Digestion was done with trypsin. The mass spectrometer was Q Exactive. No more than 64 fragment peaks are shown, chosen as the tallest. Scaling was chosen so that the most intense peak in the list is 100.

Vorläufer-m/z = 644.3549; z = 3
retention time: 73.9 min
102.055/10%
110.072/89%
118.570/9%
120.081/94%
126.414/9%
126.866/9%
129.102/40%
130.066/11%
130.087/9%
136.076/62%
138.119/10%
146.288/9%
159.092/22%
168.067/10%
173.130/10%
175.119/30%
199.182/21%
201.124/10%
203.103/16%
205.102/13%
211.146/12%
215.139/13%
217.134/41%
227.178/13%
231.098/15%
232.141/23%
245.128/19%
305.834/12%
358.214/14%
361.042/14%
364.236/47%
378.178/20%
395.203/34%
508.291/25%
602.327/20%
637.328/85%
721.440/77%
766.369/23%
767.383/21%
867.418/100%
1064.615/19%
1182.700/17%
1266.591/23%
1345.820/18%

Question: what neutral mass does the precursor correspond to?
That works out to 1930.043 Da: (m/z − 1.00728) × 3.

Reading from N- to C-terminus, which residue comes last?
Arginine, R.

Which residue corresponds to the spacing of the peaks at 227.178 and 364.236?
A residue mass of 137.059, that of histidine (H), matches the observed gap of 137.058.

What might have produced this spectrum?
  LLHPFLPFVTEEIYGR | confident

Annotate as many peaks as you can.
imm E at 102.055, imm H at 110.072, imm F at 120.081, imm Y at 136.076, internal-VT-CO at 173.130, y(1) at 175.119, a(2) at 199.182, internal-VT at 201.124, internal-TE-CO at 203.103, internal-LP at 211.146, internal-PF-CO at 217.134, b(2) at 227.178, internal-TE at 231.098, y(2) at 232.141, internal-PF at 245.128, internal-PFL at 358.214, b(3) at 364.236, y(3)-NH3 at 378.178, y(3) at 395.203, y(4) at 508.291, y(5) at 637.328, b(6) at 721.440, y(6) at 766.369, y(7) at 867.418, b(9) at 1064.615

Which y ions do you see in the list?
y1, y2, y3, y4, y5, y6 and y7.

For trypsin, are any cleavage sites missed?
Missed cleavages: none.

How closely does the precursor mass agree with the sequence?
Theoretical m/z 644.3524; mass error +3.9 ppm.

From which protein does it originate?
Valine--tRNA ligase (valS, A0A0B7H1N8, Treponema phagedenis), residues 695 to 710.